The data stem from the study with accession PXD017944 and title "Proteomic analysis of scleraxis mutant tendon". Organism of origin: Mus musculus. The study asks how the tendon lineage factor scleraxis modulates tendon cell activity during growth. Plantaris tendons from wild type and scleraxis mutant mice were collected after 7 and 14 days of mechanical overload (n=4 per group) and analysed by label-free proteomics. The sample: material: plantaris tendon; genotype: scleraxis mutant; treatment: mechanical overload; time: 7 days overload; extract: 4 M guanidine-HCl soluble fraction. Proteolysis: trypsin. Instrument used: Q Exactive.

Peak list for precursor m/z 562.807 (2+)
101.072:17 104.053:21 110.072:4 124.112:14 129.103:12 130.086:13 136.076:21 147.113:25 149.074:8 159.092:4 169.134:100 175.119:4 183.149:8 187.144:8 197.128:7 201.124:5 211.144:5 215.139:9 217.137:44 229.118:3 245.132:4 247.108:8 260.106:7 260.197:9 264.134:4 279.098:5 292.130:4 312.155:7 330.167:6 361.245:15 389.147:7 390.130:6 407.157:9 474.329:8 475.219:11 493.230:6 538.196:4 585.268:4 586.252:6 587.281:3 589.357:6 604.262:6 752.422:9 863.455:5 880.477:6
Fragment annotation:
mz,ion
147.113,y1+ +K
260.197,y2+ +I
361.245,y3+ +T
474.329,y4+ +I
589.357,y5+ +D
752.422,y6+ +Y
880.477,y7+ +Q
245.132,b2+ +LM
129.103,y1-H2O+
130.086,y1-NH3+
863.455,y7-NH3+
217.137,a2+
312.155,internal DIT-H2O
330.167,internal DIT
407.157,internal QYD
493.230,internal YDIT
538.196,internal MQYD
101.072,immonium Q
104.053,immonium M
136.076,immonium Y
Proposed peptides:
* LMQYDITIK - 99%
Formula: C51H85N11O15S
Intensity explained: 50%
Bonds covered: 7 of 8
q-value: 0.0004
Protein: Inter-alpha-trypsin inhibitor heavy chain H1 (Itih1, Q61702)
Organism: Mus musculus